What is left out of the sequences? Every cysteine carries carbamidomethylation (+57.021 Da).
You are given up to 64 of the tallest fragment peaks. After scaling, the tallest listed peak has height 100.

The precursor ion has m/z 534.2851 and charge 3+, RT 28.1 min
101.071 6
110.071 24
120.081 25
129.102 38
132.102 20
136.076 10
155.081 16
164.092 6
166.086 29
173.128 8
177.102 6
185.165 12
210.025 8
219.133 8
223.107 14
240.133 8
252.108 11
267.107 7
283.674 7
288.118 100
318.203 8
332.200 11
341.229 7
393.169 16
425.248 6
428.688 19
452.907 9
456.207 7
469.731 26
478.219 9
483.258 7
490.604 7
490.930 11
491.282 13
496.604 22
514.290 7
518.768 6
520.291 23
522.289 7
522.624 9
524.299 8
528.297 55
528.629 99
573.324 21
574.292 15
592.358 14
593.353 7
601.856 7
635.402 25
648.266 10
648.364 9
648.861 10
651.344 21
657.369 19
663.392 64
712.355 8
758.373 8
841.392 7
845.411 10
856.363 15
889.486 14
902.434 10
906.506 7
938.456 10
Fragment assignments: y3 (288.118), y5 (456.207), y7 (712.355), y9 (938.456), y9^2 (469.731), b3 (341.229), b6 (592.358), b7 (663.392), b7^2 (332.200), b9 (889.486), b11^2 (573.324), b13^2 (657.369), b13-18^2 (648.364), b13-17^2 (648.861), a7 (635.402), internal-KQPA (425.248), internal-PEKQ (483.258), internal-PEKQPA (651.344), imm(Q) (101.071)
Sequence: LRAPPGAPEKQPAPGD
Estimated probability: 90%
Mods: none; Theoretical neutral mass: 1599.8369 Da; Precursor mass error: -2.1 ppm; Matched intensity: 36%; Cleavages seen: 6 of 15; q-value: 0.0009; Source protein: Synaptophysin (SYP, P08247); Species: Homo sapiens; Measured neutral mass: 1599.833 Da; Termini: one end was not made by the enzyme; Order taken from the database: L1-A3, P4-G6, P8-E9, K10-Q11, P12-A13, P14-D16

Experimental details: Sample: Homo sapiens. Sarkosyl-insoluble filaments were extracted from cortex of individuals with FTLD-TDP Type C and analysed by chymotryptic peptide mass spectrometry. The aim was to identify the proteins that make up the filaments, including ANXA11 together with TDP-43. Runs are STAGE-tip peptide fractions from two individuals. Recorded for this sample: material: prefrontal cortex, sarkosyl-insoluble filament extract; clinical group: FTLD-TDP type C; extract: sarkosyl-insoluble, chymotrypsin digest; fraction: 2. Digestion enzyme: chymotrypsin. Measured on Q Exactive Plus (HCD).